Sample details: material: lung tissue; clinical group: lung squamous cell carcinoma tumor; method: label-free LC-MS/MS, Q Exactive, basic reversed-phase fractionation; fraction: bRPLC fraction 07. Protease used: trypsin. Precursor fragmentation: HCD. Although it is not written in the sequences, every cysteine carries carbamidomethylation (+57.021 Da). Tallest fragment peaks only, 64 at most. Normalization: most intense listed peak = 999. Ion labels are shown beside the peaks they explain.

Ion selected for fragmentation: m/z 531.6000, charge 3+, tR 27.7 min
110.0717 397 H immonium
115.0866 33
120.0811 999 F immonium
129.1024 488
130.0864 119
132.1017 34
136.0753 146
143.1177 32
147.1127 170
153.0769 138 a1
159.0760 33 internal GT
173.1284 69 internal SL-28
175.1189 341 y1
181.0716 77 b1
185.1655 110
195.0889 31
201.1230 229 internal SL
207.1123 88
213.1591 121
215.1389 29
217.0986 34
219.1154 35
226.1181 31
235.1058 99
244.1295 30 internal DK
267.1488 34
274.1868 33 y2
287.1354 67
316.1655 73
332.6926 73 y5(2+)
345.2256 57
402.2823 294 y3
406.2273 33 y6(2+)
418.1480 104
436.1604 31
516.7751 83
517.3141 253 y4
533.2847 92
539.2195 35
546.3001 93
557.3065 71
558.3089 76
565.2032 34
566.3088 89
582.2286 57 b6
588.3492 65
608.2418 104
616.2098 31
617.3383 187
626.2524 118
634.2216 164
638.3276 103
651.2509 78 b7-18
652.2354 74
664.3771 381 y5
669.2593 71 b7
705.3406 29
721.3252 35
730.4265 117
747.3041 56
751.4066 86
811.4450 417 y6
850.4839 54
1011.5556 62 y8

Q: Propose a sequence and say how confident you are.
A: (carb)-HGGGTESLFFDKVR (high, 99%)